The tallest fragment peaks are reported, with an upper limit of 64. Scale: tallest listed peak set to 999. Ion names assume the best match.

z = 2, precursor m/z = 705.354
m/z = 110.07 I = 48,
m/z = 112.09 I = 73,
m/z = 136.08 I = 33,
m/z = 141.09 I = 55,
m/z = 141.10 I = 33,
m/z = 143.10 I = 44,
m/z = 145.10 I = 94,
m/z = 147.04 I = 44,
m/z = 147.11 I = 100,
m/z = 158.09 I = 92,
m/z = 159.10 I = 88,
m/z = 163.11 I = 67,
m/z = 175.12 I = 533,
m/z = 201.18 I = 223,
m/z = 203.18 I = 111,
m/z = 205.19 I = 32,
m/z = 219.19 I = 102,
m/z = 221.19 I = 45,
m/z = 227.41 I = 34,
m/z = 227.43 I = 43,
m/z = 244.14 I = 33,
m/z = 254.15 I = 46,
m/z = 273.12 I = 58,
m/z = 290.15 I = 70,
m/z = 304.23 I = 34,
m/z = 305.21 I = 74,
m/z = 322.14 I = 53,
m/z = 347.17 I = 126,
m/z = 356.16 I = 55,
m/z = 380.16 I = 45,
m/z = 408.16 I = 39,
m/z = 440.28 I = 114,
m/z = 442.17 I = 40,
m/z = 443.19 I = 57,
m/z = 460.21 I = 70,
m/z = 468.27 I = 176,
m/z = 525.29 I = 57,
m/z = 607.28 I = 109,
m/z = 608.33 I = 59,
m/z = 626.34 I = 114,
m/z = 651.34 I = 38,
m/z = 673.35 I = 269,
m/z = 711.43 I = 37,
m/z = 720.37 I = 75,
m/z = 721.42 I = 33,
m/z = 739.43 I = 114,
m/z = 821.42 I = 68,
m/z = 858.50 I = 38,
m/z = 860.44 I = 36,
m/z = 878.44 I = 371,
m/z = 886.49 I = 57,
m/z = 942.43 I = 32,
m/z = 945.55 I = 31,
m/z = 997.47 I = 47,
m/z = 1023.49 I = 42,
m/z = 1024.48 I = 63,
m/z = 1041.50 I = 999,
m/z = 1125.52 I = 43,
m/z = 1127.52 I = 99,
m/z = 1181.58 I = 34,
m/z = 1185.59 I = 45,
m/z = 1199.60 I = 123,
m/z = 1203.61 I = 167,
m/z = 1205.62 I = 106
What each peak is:
y1 +R: 175.12
y2 +D: 290.15
y8: 942.43
b1 +[+304.2054]-Y: 468.27
b2 +G: 525.29
b3 +T: 626.34
b4 +L: 739.43
b5 +F: 886.49
y1-NH3: 158.09
y2-NH3: 273.12
y4-CH4SO: 460.21
y5-CH4SO: 607.28
b3-H2O: 608.33
b4-H2O: 721.42
a1: 440.28
a4: 711.43
precursor-CH4SO^2: 673.35
R-NH3 immonium: 112.09
Y immonium: 136.08
whole tag: 305.21
Best hit: [+304.2054]-YGTLFSM[+15.9949]DR, probability 99%
Modified residues: an iTRAQ 8-plex tag on the N-terminus and oxidation on M7; Chemical formula: C55[13C]7H96N15[15N]O19S; Calculated monoisotopic mass: 1408.6964 Da; Backbone bonds with an ion: 7 of 8; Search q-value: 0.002; Protein match: Transforming growth factor-beta-induced protein ig-h3 (TGFBI, A0A452DR78); Location: 488-496; Organism: Capra hircus

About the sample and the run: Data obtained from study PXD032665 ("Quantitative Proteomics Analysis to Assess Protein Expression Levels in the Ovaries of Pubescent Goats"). Organism: Capra hircus. Recorded for this sample: strain: Anhui white goat; material: ovary; itraq mix: prepubertal and pubertal ovaries. Protease for the digest: trypsin. The experiment used Q Exactive HF as its mass spectrometer.